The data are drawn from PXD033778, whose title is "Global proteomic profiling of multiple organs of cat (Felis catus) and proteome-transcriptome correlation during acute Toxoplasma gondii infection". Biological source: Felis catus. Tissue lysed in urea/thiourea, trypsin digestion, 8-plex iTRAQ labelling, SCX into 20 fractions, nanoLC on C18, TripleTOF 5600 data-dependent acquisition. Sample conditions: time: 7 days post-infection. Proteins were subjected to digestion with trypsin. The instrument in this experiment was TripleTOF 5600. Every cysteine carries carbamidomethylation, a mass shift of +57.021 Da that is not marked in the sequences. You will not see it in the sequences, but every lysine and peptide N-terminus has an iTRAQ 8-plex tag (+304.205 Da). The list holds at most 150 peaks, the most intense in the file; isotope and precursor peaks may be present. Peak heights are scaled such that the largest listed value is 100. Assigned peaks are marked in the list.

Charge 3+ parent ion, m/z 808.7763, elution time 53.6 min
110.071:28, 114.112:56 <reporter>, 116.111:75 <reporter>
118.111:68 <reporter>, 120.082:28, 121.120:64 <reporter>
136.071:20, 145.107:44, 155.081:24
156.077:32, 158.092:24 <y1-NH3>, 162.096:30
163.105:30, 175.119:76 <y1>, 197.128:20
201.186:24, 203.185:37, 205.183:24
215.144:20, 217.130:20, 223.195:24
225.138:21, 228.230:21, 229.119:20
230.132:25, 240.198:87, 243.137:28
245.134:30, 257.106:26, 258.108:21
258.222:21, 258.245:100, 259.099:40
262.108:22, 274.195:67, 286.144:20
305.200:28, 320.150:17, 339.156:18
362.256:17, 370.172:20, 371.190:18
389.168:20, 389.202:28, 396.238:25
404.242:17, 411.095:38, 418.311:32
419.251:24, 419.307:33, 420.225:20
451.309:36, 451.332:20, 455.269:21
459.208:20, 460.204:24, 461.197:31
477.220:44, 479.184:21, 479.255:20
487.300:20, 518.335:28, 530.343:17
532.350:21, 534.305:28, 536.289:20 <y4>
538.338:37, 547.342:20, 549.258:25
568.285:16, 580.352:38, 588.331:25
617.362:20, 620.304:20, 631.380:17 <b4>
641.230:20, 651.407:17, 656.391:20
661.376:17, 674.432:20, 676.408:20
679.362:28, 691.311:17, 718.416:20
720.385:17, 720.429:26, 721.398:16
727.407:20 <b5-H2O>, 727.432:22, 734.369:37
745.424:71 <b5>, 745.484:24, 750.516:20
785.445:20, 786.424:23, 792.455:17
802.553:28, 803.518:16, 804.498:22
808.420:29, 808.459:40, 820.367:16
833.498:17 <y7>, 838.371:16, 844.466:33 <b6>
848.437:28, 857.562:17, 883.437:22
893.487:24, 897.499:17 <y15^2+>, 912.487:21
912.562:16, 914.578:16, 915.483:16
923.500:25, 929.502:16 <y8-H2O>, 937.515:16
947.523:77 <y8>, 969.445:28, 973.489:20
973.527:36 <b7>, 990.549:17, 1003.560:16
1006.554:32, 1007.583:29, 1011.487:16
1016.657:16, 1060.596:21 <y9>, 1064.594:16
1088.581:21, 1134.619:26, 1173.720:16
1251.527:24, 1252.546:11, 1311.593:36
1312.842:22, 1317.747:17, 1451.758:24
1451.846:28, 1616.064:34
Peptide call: GPATNVEPFFINLALFDVR, probability 90%
Mods: only the fixed ones; Formula: C107[13C]7H174N27[15N]O30; Calculated mass: 2423.3156 Da; Error: -3.5 ppm; Bond coverage: 9 of 18; Source protein: Dedicator of cytokinesis 11 (DOCK11, A0ABI7VUM3); Observed mass: 2423.307 Da; Residues whose order the peaks leave open: G1-T4, P8-F10, L13-L15, F16-V18